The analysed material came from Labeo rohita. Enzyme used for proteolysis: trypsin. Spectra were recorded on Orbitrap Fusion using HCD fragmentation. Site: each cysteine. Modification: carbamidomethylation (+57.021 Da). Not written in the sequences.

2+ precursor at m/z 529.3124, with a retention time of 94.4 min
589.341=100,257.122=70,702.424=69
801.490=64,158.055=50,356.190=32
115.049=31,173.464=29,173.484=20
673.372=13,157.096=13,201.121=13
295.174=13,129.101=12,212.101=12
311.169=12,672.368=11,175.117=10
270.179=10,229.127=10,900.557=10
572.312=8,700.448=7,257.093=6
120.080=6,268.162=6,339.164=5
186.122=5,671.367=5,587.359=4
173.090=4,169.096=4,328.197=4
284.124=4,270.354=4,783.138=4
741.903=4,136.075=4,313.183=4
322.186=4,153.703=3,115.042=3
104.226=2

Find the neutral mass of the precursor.
The expression (m/z − 1.00728) × 2 evaluates to 1056.610 Da.

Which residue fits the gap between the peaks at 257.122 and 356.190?
The gap comes to 99.068. The residue that fits is valine (V), residue mass 99.068.

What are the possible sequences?
#1 [Carbamyl]-NVVLPAVFR | very likely, 85%

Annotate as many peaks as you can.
{"y5": 589.341, "b2": 257.122, "y6": 702.424, "y7": 801.490, "b1": 158.055, "b3": 356.190, "y5 2+": 295.174, "y1": 175.117, "a2": 229.127, "y8": 900.557, "y5-NH3": 572.312, "F immonium": 120.080, "internal-PAV": 268.162, "b3-NH3": 339.164, "internal-PA": 169.096, "a3": 328.197, "y2": 322.186}

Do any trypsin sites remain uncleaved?
None were missed.

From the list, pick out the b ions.
b1, b2 and b3.

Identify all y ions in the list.
y1, y2, y5, y6, y7 and y8.